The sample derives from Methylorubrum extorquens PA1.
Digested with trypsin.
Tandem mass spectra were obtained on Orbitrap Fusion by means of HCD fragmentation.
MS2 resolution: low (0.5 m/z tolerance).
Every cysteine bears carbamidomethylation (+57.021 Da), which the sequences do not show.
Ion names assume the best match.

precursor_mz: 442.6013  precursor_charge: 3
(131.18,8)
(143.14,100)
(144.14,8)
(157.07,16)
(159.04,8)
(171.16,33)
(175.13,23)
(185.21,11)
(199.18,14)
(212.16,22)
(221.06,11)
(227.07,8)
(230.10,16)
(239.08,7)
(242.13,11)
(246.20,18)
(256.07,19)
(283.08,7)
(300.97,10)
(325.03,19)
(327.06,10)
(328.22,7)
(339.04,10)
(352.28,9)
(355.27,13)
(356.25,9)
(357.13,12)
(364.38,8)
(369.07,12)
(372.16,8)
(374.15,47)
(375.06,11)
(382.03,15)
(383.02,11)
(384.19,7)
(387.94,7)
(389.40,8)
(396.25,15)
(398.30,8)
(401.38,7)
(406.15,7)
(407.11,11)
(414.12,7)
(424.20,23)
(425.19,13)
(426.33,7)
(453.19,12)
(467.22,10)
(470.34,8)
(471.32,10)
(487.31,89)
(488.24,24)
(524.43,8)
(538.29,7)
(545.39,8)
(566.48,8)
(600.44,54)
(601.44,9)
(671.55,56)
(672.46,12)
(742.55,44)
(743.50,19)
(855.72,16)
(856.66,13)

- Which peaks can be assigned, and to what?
  175.13 y1, 246.20 y2, 374.15 y3, 487.31 y4, 600.44 y5, 300.97 y5++, 671.55 y6, 742.55 y7, 855.72 y8, 171.16 b2, 242.13 b3, 471.32 b6, 470.34 y4-NH3, 143.14 a2, 375.06 y3 isotope, 488.24 y4 isotope, 601.44 y5 isotope, 672.46 y6 isotope, 743.50 y7 isotope

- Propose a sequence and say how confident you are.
  GLASAALAALLQAR [99%]

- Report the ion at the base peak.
  The peak at m/z 143.14 belongs to a2, i.e. the first 2 residues (GL), charge 1+, minus CO.

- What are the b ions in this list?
  b2, b3 and b6.